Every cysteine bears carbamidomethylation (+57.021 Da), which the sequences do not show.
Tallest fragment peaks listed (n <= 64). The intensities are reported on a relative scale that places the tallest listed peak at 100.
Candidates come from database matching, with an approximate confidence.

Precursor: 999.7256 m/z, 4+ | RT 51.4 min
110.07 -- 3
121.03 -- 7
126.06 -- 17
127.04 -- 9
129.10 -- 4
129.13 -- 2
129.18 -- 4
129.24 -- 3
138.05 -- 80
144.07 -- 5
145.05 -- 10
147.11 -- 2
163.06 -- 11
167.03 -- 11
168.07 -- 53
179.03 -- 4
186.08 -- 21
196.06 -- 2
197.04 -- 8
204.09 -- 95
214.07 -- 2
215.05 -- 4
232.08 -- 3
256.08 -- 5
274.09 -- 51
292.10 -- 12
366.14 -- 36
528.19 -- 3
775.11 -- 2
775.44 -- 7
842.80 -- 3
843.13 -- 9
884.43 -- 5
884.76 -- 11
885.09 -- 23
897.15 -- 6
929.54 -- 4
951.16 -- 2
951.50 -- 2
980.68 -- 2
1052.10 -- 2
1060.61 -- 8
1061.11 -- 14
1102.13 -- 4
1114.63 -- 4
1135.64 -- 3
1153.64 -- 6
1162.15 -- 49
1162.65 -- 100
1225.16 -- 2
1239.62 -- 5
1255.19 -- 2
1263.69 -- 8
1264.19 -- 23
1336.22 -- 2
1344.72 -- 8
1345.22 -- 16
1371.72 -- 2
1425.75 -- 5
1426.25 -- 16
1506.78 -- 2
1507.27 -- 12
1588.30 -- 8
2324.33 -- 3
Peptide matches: unidentified

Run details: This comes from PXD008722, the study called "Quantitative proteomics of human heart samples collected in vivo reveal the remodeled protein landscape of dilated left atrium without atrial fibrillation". The sample material stems from Homo sapiens. Sample conditions: material: right atrium biopsy; clinical group: mitral valve regurgitation; fraction: 5. Enzyme used for proteolysis: trypsin. The spectra come from Q Exactive, and fragmentation was by HCD.